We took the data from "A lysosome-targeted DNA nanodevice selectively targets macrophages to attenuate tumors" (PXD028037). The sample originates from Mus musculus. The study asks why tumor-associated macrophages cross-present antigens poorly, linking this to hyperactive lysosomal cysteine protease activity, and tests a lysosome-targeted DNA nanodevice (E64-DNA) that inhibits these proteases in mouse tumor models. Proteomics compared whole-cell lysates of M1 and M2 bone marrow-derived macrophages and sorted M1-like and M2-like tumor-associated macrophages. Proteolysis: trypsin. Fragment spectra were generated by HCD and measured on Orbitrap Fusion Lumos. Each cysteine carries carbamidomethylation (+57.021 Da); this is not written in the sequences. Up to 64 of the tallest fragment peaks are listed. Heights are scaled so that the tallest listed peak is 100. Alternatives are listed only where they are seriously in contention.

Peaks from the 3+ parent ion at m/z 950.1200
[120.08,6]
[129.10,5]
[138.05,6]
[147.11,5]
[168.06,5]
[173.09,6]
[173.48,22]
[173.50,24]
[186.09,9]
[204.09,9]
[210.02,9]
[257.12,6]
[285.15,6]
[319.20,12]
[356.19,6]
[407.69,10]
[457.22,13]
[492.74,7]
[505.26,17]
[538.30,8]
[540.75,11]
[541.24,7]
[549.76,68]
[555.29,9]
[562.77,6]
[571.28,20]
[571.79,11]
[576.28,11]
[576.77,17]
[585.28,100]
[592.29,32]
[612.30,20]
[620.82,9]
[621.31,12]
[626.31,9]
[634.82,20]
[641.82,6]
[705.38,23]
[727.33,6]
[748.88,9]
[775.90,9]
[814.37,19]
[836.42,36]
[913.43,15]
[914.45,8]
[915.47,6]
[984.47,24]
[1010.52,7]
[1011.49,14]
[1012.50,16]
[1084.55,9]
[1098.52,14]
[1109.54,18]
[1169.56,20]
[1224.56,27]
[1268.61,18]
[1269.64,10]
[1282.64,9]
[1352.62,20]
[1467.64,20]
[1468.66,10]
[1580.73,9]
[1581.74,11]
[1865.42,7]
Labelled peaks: 147.11 y1 +K, 319.20 y3 +TA, 505.26 y5 +GE, 592.29 y6 +S, 705.38 y7 +L, 836.42 y8 +M, 1109.54 y10 +CI, 1224.56 y11 +D, 1352.62 y13 +GA, 1467.64 y14 +D, 1580.73 y15 +L, 555.29 b5, 612.30 b6 +G, 814.37 b8 +SD, 407.69 b8^2+, 913.43 b9 +V, 457.22 b9^2+, 984.47 b10 +A, 492.74 b10^2+, 1098.52 b11 +N, 549.76 b11^2+, 1169.56 b12 +A, 585.28 b12^2+, 1268.61 b13 +V, 634.82 b13^2+, 748.88 b15^2+ +LD, 129.10 y1-H2O, 540.75 b11-H2O^2+, 541.24 b11-NH3^2+, 576.28 b12-H2O^2+, 576.77 b12-NH3^2+, 626.31 b13-NH3^2+, 173.09 int TA, 186.09 int AN, 257.12 int ANA, 285.15 int VAN, 356.19 int VANA, 1581.74 y15 iso1
Putative peptide: PTRAEGSDVANAVLDGADCIMLSGETAK [firm]
Elemental formula: C116H194N34O45S2; Theoretical neutral mass: 2847.3379 Da; Mass error: +0.1 ppm; Observed mass: 2847.338 Da; Residues whose order the peaks leave open: P1-E5, S7-D8, G16-A17, C19-I20, G24-E25, T26-A27